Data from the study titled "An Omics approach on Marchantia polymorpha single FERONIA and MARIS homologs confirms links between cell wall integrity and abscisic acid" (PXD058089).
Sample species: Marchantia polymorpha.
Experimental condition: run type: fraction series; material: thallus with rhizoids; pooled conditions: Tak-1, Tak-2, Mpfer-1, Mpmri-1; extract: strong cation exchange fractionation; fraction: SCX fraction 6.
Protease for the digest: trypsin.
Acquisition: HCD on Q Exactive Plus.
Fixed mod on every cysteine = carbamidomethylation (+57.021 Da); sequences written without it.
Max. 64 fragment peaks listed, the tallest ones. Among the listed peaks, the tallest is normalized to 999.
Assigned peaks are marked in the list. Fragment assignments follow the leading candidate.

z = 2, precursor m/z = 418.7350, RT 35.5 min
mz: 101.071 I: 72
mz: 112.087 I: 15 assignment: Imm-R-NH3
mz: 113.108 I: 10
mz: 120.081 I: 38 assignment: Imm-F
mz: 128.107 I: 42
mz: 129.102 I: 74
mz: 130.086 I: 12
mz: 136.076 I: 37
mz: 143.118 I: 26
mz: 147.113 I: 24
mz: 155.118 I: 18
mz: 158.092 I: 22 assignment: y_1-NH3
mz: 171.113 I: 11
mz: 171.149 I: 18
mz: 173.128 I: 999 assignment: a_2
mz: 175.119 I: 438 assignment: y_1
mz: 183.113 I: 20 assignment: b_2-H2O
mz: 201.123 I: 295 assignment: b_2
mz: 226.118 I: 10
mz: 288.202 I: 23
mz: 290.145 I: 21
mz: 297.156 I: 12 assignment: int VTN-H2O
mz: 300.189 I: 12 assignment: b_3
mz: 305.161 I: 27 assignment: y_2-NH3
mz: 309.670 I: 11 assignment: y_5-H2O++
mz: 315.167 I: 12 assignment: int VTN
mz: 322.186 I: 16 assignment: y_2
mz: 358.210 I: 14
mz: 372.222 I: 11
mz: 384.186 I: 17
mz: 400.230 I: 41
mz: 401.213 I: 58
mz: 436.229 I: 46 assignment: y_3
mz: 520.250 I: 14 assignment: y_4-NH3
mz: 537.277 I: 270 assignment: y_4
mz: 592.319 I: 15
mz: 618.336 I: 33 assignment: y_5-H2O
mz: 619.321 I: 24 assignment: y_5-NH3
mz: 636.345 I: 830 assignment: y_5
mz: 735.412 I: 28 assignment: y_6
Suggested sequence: TVVTNFR
Reliability: firm
Other possibilities: nothing close
Modified residues: none | Error: +0.3 ppm | Backbone bonds with an ion: 6 of 6 | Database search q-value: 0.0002 | Source protein: Coatomer subunit gamma (AXG93_2839s1150, A0A176VDS9) | Location: 780-786 | Residues the ladder does not order: none